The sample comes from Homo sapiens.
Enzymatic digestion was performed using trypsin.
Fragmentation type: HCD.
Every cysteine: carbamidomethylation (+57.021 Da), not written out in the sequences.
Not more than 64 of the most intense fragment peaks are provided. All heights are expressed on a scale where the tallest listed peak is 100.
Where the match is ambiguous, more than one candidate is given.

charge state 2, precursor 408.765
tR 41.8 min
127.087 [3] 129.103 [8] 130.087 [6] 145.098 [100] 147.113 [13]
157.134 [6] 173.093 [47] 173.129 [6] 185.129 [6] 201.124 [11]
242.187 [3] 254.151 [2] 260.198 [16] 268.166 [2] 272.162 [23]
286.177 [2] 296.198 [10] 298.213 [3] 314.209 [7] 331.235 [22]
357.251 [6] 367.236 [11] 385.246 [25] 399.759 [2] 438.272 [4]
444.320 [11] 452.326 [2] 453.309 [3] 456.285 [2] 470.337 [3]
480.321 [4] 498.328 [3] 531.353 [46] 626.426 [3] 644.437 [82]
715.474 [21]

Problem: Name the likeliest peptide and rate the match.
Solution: TALSIALK
Confidence: 99%
Other possibilities: -

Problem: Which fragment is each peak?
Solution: 145.098 a2; 644.437 y6; 173.093 b2; 531.353 y5; 385.246 int ALSI; 272.162 int ALS; 331.235 y3; 715.474 y7; 260.198 y2; 147.113 y1; 444.320 y4; 201.124 int LS; 129.103 y1-H2O; 314.209 y3-NH3; 157.134 int AL-CO; 185.129 int AL; 173.129 int LS-CO; 130.087 y1-NH3; 242.187 y2-H2O; 298.213 int IAL; 626.426 y6-H2O; 254.151 int ALS-H2O; 286.177 b3; 268.166 b3-H2O; 399.759 prec-H2O 2+

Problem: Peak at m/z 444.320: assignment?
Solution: The ion y4 gives the peak at m/z 444.320; it corresponds to the last 4 residues (IALK), charge 1+.

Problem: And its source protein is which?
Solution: KN motif and ankyrin repeat domain-containing protein 4 (KANK4, Q5T7N3), residues 965 to 972.